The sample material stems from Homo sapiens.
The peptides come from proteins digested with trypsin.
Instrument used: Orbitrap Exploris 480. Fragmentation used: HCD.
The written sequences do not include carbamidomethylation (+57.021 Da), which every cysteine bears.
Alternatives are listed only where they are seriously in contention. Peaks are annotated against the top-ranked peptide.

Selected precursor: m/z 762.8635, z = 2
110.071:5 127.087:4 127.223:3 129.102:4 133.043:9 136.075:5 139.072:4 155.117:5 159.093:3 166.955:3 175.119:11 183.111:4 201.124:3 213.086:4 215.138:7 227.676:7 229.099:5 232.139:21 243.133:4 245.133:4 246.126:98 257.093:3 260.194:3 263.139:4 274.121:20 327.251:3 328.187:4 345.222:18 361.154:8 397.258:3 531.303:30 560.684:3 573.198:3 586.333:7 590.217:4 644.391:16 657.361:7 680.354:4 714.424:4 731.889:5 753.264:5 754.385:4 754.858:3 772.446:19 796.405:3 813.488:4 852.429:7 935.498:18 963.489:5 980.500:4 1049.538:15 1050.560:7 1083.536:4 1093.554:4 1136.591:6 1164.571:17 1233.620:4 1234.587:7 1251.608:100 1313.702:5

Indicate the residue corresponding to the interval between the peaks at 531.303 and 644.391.
The distance between the peaks is 113.088, which fits the residue mass of leucine or isoleucine (L/I), 113.084.

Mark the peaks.
y_1 +R at 175.119; y_2 +G at 232.139; y_3 +L at 345.222; y_4 +W at 531.303; y_5 +L at 644.391; y_6 +Q at 772.446; y_7 +Y at 935.498; y_8 +N at 1049.538; y_9 +D at 1164.571; y_10 +S at 1251.608; b_2 +CI at 274.121; b_3 +S at 361.154; b_5 +DN at 590.217; y_10-H2O at 1233.620; y_10-NH3 at 1234.587; b_5-NH3 at 573.198; a_1 at 133.043; a_2 at 246.126; int IS-H2O at 183.111; int IS at 201.124; imm Y at 136.075; imm W at 159.093

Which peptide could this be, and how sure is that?
1. CISDNYQLWLGR (firm)

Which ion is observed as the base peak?
It is y_10 at m/z 1251.608: the last 10 residues (SDNYQLWLGR), charge 1+.